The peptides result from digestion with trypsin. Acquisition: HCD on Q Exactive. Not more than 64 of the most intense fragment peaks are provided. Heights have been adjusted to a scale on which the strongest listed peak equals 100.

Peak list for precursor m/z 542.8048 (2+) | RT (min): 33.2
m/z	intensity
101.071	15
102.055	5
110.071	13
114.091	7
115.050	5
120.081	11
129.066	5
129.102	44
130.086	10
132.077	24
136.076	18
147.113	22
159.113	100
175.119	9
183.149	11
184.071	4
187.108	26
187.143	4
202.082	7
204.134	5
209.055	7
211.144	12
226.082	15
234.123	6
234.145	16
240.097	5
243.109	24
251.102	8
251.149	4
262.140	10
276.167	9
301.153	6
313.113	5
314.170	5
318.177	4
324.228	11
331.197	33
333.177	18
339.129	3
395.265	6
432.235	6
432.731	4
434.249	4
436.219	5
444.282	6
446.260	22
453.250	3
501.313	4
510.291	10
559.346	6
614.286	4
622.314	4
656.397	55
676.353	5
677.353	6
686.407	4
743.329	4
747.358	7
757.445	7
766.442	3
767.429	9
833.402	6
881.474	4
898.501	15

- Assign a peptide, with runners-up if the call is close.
  SVNQPILADK, probability 0.99

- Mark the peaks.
    101.071 imm. Q
  129.102 y1-H2O
  130.086 y1-NH3
  147.113 y1
  159.113 a2
  183.149 int(PI-CO)
  187.108 b2
  211.144 int(PI)
  243.109 int(NQ)
  262.140 y2
  301.153 b3
  324.228 int(PIL)
  333.177 y3
  395.265 int(PILA)
  446.260 y4
  510.291 int(PILAD)
  559.346 y5
  622.314 b6-NH3
  656.397 y6
  766.442 y7-H2O
  767.429 y7-NH3
  881.474 y8-NH3
  898.501 y8

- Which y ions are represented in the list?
  y1, y2, y3, y4, y5, y6 and y8.

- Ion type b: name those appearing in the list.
  b2 and b3.